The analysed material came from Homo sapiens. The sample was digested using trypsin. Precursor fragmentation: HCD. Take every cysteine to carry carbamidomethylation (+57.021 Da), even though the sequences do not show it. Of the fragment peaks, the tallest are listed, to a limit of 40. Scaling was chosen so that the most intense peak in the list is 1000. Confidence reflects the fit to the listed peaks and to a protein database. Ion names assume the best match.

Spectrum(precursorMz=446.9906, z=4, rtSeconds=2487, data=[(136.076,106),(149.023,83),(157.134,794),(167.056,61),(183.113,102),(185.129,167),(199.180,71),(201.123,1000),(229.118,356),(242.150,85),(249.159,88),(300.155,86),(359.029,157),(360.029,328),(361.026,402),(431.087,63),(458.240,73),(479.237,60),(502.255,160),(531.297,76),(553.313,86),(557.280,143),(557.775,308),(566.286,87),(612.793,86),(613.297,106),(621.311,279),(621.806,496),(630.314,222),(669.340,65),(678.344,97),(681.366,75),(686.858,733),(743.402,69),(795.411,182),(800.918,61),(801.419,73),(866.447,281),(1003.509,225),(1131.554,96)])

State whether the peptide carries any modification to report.
No modification to report.

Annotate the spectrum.
553.313,y4
681.366,y5 +Q
795.411,y6 +N
866.447,y7 +A
1003.509,y8 +H
502.255,y8²⁺
1131.554,y9 +Q
566.286,y9²⁺
630.314,y10²⁺ +Q
686.858,y11²⁺ +L
458.240,y11³⁺
743.402,y12²⁺ +L
800.918,y13²⁺ +D
185.129,b2 +AL
300.155,b3 +D
557.280,y9-H2O²⁺
557.775,y9-NH3²⁺
621.311,y10-H2O²⁺
621.806,y10-NH3²⁺
678.344,y11-NH3²⁺
157.134,a2
201.123,int LD-CO
229.118,int LD
242.150,int LQ
136.076,imm Y
801.419,y13²⁺ 13C

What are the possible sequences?
ALDLLQQHANQYRSK, 0.99

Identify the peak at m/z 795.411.
Assignment for m/z 795.411: y6, i.e. the last 6 residues (NQYRSK), charge 1+.

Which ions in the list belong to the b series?
b2 and b3.